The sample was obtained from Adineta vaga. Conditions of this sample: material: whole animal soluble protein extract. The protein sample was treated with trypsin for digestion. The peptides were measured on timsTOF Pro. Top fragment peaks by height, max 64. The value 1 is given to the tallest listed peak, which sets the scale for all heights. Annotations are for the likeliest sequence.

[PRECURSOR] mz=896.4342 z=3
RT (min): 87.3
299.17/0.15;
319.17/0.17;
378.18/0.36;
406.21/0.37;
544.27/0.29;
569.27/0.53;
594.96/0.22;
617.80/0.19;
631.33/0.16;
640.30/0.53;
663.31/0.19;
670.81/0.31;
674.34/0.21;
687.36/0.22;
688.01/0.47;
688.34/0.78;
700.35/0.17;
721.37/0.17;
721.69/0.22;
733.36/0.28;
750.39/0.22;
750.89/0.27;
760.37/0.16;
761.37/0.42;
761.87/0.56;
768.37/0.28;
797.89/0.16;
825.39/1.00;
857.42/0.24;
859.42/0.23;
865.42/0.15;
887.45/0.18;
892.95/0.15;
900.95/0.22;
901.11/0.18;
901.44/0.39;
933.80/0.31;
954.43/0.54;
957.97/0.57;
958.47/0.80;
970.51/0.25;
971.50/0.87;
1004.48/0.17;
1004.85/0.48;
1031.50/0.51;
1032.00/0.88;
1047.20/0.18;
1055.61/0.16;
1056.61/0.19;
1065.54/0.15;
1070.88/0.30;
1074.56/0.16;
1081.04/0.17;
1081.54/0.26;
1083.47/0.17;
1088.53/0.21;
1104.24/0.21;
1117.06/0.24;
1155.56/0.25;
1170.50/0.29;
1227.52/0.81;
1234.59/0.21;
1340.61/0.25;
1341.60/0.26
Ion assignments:
319.17 → y3 +GSR
406.21 → y4 +S
569.27 → y5 +Y
640.30 → y6 +A
768.37 → y7 +Q
825.39 → y8 +G
954.43 → y9 +E
1083.47 → y10 +E
1170.50 → y11 +S
1227.52 → y12 +G
1340.61 → y13 +I
670.81 → y13 2+
1155.56 → y22 2+
378.18 → b3 +MVF
631.33 → b6 +PGV
760.37 → b7 +E
1234.59 → b11
1341.60 → y13 isotope
Proposed peptides:
* MVFPGVEVNNFIIGSEEGQAYSGSR (near certain, 99%)
Modified residues: none
Elemental formula: C118H179N31O39S
Precursor mass error: +4.1 ppm
Cleavages seen: 15 of 24
Precursor neutral mass: 2686.281 Da
Order not shown by the fragments: M1-F3, P4-V6, V8-F11, G23-R25